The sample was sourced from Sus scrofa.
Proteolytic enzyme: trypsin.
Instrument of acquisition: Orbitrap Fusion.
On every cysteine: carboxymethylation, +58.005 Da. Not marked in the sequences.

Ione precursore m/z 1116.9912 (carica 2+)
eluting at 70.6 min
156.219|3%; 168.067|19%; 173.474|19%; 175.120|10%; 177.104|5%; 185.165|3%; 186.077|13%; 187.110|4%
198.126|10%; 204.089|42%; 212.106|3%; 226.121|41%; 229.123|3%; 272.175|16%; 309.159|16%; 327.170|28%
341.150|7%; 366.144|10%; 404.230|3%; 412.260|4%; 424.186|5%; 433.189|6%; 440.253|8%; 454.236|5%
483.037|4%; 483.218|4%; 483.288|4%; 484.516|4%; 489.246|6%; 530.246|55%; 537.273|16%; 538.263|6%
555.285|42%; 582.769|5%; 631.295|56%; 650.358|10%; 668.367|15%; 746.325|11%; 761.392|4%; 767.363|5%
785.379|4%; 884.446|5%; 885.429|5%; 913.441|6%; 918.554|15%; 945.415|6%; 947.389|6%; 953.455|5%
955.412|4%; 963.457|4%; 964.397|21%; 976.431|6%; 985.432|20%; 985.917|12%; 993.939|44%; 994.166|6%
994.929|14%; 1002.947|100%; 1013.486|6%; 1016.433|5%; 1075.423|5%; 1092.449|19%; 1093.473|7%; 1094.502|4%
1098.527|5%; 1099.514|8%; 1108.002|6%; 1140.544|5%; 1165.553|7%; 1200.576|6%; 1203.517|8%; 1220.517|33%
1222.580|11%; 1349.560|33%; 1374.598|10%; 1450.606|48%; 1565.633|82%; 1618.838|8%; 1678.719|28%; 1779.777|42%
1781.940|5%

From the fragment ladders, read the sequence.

Given a precursor m/z of 1116.9912 and a charge of 2+, the neutral mass equals 2231.968 Da.

y ions: C-terminus first, starting mass water plus a proton (19.018):
y1 175.120: +156.102 = R
y2 272.175: +97.055 = P
y3 433.189: +161.014 = C(+58.01)
y4 530.246: +97.057 = P
y5 631.295: +101.049 = T
y6 746.325: +115.030 = D
y ion 964.397: +218.072 = perhaps A + M(+15.99), or M + S (order unknown)
y ion 1092.449: +128.052 = Q
y ion 1220.517: +128.068 = Q
y ion 1349.560: +129.043 = E
y ion 1450.606: +101.046 = T
y ion 1565.633: +115.027 = D
y ion 1678.719: +113.086 = L/I
y ion 1779.777: +101.058 = T
Taking the last y ion from MH+ leaves 453.20 = an unread stretch

Starting from a proton (1.007), the b series reads from the N-terminus:
b2 229.123: +228.116 = perhaps D + L/I, or E + V (order unknown)
b4 454.236: +225.113 = perhaps P + Q (order unknown)
b5 555.285: +101.049 = T
b6 668.367: +113.082 = L/I
b8 884.446: +216.079 = perhaps D + T, or E + S (order unknown)
b9 1013.486: +129.040 = E

These singly charged ions give only part of the sequence: [gap 228.116][gap 225.113]TLDTEQQ[gap 218.072]DTPCPR. Each L may be isoleucine.

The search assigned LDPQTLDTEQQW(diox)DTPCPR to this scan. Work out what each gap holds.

228.116 = LD (calculated 228.111)
225.113 = PQ (calculated 225.111)
218.072 = W(diox) (calculated 218.069)
Calculated mass 2231.964 Da; observed 2231.968 Da.

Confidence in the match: 0.90
Fragment matches: y1 = 175.12; internal PQ-28 = 198.13; internal PQ = 226.12; b2 = 229.12; y2 = 272.18; internal PQT-18 = 309.16; internal PQT = 327.17; internal DPQ = 341.15; y3 = 433.19; internal PQTL = 440.25; b4 = 454.24; y4 = 530.25; b5-18 = 537.27; b5-17 = 538.26; b5 = 555.29; y5 = 631.30; b6-18 = 650.36; b6 = 668.37; y6 = 746.33; b8 = 884.45; y15-18(2+) = 945.42; y7 = 964.40; y16-18(2+) = 993.94; y16(2+) = 1002.95; b9 = 1013.49; y8-17 = 1075.42; y8 = 1092.45; precursor-18(2+) = 1108.00; y9 = 1220.52; y10 = 1349.56; y11 = 1450.61; y12 = 1565.63; y13 = 1678.72; y14 = 1779.78